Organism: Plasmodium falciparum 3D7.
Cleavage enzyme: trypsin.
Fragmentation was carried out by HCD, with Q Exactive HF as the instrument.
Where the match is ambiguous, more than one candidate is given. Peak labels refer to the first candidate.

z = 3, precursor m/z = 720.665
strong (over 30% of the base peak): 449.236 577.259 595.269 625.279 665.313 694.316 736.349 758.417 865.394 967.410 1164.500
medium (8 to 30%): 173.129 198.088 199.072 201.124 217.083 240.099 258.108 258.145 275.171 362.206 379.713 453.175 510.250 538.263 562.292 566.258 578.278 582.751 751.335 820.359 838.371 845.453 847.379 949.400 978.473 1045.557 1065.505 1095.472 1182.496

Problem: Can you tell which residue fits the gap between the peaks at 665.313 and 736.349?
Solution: The gap is 71.036, which matches alanine (A), residue mass 71.037.

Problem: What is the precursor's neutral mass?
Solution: 2158.973 Da, i.e. (m/z − 1.00728) × 3.

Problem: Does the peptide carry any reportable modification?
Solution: The answer is no.

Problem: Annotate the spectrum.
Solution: internal SI-CO (173.129) | internal SE-H2O (199.072) | internal SI (201.124) | internal SE (217.083) | internal EQ-H2O (240.099) | internal EQ (258.108) | y(2)-NH3+ (258.145) | y(2)+ (275.171) | y(3)+ (362.206) | y(4)+ (449.236) | b(4)+ (453.175) | a(5)+ (538.263) | b(5)+ (566.258) | y(5)+ (578.278) | b(11)-H2O++ (582.751) | y(6)+ (665.313) | b(6)+ (694.316) | y(7)+ (736.349) | b(7)+ (751.335) | b(8)-H2O+ (820.359) | b(8)+ (838.371) | y(8)-H2O+ (847.379) | y(8)+ (865.394) | b(9)-H2O+ (949.400) | b(9)+ (967.410) | y(9)+ (978.473) | y(10)+ (1065.505) | b(10)+ (1095.472) | b(11)-H2O+ (1164.500) | b(11)+ (1182.496)

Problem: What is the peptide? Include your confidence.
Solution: GEEHLQGSEQSIEASESSQK
Assignment confidence: 0.99

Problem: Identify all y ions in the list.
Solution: y2, y3, y4, y5, y6, y7, y8, y9 and y10.

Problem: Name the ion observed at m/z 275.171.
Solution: m/z 275.171 represents y(2)+, namely the last 2 residues (QK), charge 1+.

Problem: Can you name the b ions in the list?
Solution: b4, b5, b6, b7, b8, b9, b10 and b11.